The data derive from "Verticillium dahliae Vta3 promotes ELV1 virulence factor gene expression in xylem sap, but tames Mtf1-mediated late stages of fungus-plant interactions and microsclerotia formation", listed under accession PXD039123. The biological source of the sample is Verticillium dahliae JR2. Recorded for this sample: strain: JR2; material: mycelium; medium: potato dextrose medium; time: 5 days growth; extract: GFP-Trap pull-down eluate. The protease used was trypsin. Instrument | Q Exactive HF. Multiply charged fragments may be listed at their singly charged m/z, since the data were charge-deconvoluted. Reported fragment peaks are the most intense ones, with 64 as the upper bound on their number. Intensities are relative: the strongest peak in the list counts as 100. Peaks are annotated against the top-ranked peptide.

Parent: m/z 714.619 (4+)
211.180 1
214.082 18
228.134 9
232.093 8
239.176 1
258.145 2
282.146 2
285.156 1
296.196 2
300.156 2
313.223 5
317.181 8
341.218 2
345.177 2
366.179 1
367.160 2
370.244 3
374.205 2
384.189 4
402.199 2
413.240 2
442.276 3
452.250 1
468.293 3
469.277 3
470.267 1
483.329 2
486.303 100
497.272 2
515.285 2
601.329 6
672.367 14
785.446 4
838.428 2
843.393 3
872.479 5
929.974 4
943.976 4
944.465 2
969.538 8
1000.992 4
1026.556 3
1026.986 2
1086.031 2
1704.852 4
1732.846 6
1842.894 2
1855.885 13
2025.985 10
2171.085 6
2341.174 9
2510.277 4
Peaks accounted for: none
Interpretation: unknown